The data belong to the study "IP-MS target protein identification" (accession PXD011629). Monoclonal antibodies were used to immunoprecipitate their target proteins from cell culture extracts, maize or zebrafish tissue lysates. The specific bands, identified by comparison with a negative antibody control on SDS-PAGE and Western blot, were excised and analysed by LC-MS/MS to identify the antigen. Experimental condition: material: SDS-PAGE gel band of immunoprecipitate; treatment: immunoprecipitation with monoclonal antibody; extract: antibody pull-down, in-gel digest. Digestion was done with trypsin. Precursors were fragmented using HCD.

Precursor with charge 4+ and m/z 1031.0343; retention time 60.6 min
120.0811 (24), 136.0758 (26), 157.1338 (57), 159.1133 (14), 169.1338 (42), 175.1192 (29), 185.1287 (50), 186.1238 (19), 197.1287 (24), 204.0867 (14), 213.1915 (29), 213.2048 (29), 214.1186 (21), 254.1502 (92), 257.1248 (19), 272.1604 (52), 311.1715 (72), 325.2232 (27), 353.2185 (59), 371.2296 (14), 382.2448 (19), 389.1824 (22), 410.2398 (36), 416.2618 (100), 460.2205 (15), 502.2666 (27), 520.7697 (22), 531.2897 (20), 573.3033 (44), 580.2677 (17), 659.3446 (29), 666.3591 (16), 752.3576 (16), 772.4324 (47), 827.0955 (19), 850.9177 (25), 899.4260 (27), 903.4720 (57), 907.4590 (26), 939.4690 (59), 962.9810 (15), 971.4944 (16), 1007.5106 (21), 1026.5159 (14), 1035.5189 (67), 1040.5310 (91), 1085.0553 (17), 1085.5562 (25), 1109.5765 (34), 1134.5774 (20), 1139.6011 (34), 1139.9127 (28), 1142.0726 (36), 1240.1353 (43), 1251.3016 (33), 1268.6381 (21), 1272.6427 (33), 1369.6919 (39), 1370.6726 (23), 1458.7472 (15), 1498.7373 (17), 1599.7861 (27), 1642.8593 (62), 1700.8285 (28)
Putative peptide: ALSVYGLPIRWEAGEPVNVGAQLTTETEVHMLQDGIAR
How sure: 99%
Calculated mass: 4120.1052 Da
Error: +0.7 ppm
Bond coverage: 23 of 37
Protein match: Ribosomal oxygenase 1 (RIOX1, Q9H6W3)
Protein positions: 520-557
Organism: Homo sapiens
Measured neutral mass: 4120.108 Da
Order not fixed by the main ion series: A1-L2, Y5-L7, P8-E15, P16-V17, G20-A21, G35-A37
Annotation: 416.26 y(4), 254.15 b(3)-H2O, 1040.53 y(9), 311.17 internal PVN, 1035.52 y(19)++, 1642.86 b(15), 353.22 b(4)-H2O, 157.13 a(2), 903.47 y(8), 272.16 b(3), 185.13 b(2), 772.43 y(7), 573.30 b(6)-H2O, 1240.14 y(23)++, 169.13 internal PV-CO, 1369.69 y(12), 410.24 internal PVNV, 1142.07 y(21)++, 1139.60 y(10), 659.34 y(6), 175.12 y(1), 1700.83 y(15), 1139.91 y(31)+++, 1599.79 y(14), 907.46 y(16)++, 136.08 imm Y, 1085.56 y(20)++ iso1, 850.92 y(15)++, 197.13 internal PV, 520.77 y(9)++, 1268.64 y(11), 214.12 internal VN, 531.29 y(5), 257.12 internal GAQ, 827.10 y(23)+++, 186.12 internal VN-CO, 1085.06 y(20)++, 1498.74 y(13), 971.49 y(17)++, 962.98 y(17)-NH3++, 371.23 b(4)